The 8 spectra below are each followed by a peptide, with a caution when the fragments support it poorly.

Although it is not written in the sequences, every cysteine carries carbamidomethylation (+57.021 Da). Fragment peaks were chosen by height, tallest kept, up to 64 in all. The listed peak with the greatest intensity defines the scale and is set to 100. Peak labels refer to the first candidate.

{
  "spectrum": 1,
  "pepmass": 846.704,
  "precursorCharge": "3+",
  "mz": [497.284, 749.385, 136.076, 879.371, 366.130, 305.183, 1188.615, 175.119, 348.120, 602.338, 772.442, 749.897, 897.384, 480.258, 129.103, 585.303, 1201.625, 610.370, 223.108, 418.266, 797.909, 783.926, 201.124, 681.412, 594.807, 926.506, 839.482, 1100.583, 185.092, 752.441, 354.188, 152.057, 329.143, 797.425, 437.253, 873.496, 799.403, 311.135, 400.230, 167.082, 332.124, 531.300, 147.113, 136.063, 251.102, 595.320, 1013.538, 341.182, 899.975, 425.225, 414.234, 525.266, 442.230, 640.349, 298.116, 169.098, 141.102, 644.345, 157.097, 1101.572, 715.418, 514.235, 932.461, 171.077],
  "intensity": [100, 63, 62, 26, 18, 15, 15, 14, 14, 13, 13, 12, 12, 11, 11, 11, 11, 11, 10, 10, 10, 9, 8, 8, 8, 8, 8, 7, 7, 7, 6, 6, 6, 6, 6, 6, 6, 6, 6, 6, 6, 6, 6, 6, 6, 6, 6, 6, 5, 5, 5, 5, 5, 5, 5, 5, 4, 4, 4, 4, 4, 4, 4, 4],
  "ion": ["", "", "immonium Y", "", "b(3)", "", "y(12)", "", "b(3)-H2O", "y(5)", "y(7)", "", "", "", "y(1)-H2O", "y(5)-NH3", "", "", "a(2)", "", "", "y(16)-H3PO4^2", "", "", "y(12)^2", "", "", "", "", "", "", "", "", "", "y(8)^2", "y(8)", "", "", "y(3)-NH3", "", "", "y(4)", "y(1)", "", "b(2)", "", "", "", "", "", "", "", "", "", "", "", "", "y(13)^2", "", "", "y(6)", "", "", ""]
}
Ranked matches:
#1 YSDLNS[Phospho]NPS[Phospho]LVGGSNTGLANNRK (confidence 0.98)
PTMs: phosphorylation on S6 and phosphorylation on S9; Elemental formula: C98H162N32O43P2; Intensity explained: 32%; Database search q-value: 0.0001; Protein match: CSI2 protein (NCU04160, Q1K7K2); Organism: Neurospora crassa; Observed mass: 2537.090 Da

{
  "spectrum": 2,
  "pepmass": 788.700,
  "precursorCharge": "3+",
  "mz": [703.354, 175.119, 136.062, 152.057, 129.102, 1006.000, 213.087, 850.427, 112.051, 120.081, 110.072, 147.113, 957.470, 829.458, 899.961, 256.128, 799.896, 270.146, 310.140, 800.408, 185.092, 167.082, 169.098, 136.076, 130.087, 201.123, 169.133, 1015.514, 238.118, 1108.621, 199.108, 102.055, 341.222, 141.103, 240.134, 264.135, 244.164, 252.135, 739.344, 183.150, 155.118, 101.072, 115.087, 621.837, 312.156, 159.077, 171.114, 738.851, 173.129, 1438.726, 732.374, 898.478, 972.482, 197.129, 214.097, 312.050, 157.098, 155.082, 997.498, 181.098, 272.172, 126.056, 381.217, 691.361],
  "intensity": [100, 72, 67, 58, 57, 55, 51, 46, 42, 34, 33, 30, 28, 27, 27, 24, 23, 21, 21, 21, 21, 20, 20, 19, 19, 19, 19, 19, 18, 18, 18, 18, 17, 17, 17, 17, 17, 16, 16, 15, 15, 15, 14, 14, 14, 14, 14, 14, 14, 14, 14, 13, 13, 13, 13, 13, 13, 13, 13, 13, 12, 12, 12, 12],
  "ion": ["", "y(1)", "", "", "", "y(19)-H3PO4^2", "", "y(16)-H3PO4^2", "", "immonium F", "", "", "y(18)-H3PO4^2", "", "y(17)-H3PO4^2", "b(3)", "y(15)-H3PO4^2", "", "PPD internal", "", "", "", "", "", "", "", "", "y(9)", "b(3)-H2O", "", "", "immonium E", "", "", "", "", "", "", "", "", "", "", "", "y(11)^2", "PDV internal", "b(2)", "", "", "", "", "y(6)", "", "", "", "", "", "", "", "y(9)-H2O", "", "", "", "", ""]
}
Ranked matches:
#1 ASPPDVTT[Phospho]ASDRAPSVSPFPER (confidence 0.45)
#2 ASPPDVTTAS[Phospho]DRAPSVSPFPER (confidence 0.30)
#3 ASPPDVTTASDRAPS[Phospho]VSPFPER (confidence 0.05)
#4 something unlisted (confidence 0.20)
Positional isomers that this scan does not fully resolve.
Protein match: Myosin class II heavy chain (NCU09104, Q7SFP6); Organism: Neurospora crassa; Observed mass: 2363.078 Da

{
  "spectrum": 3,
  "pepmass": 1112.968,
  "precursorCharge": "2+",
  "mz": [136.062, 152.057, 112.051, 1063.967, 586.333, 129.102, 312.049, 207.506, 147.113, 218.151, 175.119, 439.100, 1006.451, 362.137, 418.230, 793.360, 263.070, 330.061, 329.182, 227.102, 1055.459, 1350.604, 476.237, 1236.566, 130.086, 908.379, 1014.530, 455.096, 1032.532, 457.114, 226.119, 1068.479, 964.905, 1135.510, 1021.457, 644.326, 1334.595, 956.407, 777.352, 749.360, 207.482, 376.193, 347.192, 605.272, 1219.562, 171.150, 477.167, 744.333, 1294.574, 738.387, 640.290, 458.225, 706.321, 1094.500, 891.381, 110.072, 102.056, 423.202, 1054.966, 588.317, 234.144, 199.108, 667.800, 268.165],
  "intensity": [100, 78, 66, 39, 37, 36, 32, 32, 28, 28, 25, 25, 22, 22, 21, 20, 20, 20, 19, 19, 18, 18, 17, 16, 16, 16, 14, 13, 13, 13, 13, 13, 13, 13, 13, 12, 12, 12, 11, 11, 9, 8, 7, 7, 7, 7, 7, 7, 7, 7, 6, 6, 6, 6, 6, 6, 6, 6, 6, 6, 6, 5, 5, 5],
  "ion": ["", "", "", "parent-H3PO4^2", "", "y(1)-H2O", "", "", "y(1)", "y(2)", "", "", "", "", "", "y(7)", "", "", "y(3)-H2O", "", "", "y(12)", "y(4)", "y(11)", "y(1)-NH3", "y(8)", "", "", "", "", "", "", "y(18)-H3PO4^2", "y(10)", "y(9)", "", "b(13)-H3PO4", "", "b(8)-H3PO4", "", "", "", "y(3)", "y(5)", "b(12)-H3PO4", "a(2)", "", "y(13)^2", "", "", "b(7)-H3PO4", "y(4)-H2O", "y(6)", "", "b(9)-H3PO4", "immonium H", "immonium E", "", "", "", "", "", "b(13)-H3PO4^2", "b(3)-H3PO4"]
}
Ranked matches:
#1 VVS[Phospho]GDEAHNTNLDSTEEEAK (confidence 0.99)
PTMs: phosphorylation on S3; Elemental formula: C86H138N25O42P; Intensity explained: 35%; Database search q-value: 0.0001; Protein match: DDHD domain-containing protein (NCU12114, V5IL12); Organism: Neurospora crassa; Observed mass: 2223.921 Da

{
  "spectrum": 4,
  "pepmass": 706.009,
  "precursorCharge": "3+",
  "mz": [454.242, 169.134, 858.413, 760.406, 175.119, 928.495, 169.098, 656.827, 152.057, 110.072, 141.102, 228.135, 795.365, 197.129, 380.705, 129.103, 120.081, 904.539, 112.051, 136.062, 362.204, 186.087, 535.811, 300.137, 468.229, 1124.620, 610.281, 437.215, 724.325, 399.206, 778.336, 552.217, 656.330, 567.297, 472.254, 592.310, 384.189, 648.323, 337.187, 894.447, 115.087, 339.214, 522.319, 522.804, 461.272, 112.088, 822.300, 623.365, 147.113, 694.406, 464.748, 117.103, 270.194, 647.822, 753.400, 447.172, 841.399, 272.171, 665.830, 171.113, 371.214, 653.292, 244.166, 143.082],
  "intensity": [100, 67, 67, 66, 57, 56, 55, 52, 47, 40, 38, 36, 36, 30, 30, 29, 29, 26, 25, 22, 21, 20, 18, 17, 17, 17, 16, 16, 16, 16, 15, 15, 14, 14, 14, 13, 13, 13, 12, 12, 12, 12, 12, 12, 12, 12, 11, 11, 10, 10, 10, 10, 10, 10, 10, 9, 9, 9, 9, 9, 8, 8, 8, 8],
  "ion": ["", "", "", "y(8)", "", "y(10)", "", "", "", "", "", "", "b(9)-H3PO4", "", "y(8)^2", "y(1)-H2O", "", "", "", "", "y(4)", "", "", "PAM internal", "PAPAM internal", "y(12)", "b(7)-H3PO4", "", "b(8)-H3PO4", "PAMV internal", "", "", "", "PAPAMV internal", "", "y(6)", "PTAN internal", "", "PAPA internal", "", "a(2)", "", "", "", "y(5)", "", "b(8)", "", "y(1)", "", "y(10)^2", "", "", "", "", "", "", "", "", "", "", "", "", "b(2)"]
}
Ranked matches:
#1 AAT[Phospho]DPTANAVPVPAPAMVTGGK (confidence 0.60)
#2 AATDPT[Phospho]ANAVPVPAPAMVTGGK (confidence 0.35)
Positional isomers that this scan does not fully resolve.
Protein match: Uncharacterized protein (NCU00245, Q7RZW6); Organism: Neurospora crassa; Observed mass: 2115.005 Da

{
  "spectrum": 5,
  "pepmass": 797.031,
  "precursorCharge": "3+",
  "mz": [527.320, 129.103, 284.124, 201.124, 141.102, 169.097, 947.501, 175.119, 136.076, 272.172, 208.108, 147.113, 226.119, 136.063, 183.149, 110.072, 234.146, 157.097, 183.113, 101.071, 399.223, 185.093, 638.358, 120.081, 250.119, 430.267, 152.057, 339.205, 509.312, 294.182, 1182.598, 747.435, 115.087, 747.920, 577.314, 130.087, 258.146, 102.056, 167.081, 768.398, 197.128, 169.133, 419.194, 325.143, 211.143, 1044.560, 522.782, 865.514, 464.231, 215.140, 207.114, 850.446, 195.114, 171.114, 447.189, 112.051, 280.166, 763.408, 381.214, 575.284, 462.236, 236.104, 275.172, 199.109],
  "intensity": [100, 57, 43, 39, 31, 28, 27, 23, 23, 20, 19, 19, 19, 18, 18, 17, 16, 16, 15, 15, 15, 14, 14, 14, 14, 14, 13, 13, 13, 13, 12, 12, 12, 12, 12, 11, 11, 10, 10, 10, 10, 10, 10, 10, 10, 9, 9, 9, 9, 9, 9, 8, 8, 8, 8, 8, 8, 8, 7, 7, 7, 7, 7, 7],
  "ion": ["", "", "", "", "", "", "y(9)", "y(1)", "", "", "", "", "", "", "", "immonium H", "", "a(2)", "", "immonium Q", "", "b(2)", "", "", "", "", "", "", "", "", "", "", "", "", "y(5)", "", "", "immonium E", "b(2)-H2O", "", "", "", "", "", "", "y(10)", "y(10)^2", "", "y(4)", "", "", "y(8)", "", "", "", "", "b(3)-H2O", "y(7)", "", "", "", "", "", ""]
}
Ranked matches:
#1 SPLGSGHETPQSS[Phospho]PPSSVIMTGR (confidence 0.35)
#2 SPLGSGHET[Phospho]PQSSPPSSVIMTGR (confidence 0.35)
#3 SPLGSGHETPQS[Phospho]SPPSSVIMTGR (confidence 0.10)
#4 S[Phospho]PLGSGHETPQSSPPSSVIMTGR (confidence 0.10)
#5 something unlisted (confidence 0.10)
Positional isomers that this scan does not fully resolve.
Protein match: Karyogamy protein (NCU08600, Q7SDG2); Organism: Neurospora crassa; Observed mass: 2388.071 Da

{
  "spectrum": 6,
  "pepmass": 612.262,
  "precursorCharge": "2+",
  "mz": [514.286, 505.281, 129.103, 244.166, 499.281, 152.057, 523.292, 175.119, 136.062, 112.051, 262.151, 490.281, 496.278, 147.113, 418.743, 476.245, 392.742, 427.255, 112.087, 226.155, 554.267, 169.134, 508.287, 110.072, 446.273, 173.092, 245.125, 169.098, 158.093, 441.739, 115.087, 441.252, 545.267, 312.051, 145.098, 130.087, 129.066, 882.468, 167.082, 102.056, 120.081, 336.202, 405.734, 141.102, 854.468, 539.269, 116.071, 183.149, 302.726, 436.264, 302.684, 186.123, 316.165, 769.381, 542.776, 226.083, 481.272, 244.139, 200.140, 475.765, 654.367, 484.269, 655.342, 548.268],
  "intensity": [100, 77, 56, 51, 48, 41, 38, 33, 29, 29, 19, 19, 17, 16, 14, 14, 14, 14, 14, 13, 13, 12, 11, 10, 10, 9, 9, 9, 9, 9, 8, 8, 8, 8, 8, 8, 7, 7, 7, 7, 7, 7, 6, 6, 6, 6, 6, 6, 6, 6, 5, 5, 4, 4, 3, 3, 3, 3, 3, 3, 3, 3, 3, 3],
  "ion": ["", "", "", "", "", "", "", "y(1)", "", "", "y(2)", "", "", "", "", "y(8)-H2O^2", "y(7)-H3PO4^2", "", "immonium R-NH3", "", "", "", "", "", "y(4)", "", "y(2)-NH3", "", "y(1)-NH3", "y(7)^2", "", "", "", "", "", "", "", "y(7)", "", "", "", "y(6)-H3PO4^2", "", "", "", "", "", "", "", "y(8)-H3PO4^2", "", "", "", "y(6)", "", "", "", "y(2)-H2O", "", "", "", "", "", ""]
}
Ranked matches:
#1 S[Phospho]SSIRS[Phospho]AISR (confidence 0.60)
#2 SSS[Phospho]IRS[Phospho]AISR (confidence 0.30)
#3 SS[Phospho]SIRS[Phospho]AISR (confidence 0.05)
Positional isomers that this scan does not fully resolve.
Protein match: VASt domain-containing protein (NCU06999, V5IMX1); Organism: Neurospora crassa; Observed mass: 1222.509 Da

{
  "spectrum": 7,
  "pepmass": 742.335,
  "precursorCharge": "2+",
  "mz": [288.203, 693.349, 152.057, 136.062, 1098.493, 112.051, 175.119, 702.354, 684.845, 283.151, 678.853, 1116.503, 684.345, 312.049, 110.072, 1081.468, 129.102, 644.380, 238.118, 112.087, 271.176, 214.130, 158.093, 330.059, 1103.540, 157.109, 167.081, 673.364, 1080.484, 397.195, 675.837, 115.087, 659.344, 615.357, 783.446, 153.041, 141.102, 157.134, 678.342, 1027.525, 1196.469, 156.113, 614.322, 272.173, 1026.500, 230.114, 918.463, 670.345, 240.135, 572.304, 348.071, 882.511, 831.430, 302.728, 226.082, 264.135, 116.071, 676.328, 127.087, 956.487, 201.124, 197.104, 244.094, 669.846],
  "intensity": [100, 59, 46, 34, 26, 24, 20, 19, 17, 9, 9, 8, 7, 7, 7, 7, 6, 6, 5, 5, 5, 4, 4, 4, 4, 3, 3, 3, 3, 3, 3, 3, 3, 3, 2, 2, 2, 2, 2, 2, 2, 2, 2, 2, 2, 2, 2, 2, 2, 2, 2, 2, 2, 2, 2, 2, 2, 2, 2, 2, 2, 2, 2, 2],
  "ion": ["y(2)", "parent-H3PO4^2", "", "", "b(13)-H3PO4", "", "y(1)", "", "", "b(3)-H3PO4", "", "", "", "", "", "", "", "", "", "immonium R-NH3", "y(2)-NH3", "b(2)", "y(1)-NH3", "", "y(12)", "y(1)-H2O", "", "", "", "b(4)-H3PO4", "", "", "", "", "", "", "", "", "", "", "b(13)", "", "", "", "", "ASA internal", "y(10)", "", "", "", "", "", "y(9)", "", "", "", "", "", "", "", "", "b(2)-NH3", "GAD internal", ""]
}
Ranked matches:
#1 RGS[Phospho]NASAASAGADIR (confidence 0.99)
PTMs: phosphorylation on S3; Elemental formula: C54H95N22O25P; Intensity explained: 48%; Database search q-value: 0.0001; Protein match: DUF625 domain-containing protein (NCU06389, V5INY8); Organism: Neurospora crassa; Observed mass: 1482.655 Da

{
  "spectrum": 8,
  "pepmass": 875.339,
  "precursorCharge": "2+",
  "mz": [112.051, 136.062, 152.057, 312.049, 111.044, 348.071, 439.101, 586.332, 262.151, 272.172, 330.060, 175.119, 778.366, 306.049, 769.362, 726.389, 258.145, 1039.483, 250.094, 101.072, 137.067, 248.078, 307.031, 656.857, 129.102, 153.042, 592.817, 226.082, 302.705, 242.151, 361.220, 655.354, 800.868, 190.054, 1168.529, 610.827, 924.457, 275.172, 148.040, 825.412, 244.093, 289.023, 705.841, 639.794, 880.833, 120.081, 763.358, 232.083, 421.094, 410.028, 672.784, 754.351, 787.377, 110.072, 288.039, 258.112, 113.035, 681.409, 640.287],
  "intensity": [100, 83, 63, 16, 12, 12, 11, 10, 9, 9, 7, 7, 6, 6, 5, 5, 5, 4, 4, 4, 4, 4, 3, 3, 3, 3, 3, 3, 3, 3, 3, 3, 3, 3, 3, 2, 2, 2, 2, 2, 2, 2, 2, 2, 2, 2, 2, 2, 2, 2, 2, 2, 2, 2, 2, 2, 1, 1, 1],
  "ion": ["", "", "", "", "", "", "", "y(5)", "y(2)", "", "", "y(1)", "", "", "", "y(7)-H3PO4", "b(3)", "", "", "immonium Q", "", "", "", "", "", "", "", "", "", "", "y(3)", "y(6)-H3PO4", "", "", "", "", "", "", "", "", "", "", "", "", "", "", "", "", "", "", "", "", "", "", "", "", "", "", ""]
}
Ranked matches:
#1 SGLQEDS[Phospho]EAS[Phospho]PQVSR (confidence 0.85)
#2 S[Phospho]GLQEDSEAS[Phospho]PQVSR (confidence 0.05)
Positional isomers that this scan does not fully resolve.
PTMs: phosphorylation on S7 and phosphorylation on S10; Elemental formula: C63H106N20O34P2; Intensity explained: 10%; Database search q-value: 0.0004; Protein match: Enhancer of mRNA-decapping protein 3 (NCU00427, Q7RXT2); Organism: Neurospora crassa; Observed mass: 1748.663 Da

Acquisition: Source organism: Neurospora crassa. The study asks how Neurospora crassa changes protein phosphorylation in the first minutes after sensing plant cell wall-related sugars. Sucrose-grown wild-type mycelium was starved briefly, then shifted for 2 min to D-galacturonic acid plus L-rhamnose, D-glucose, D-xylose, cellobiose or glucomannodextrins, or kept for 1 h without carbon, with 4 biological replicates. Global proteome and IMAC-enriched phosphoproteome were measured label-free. The protein sample was treated with trypsin for digestion. Which instrument? Q Exactive.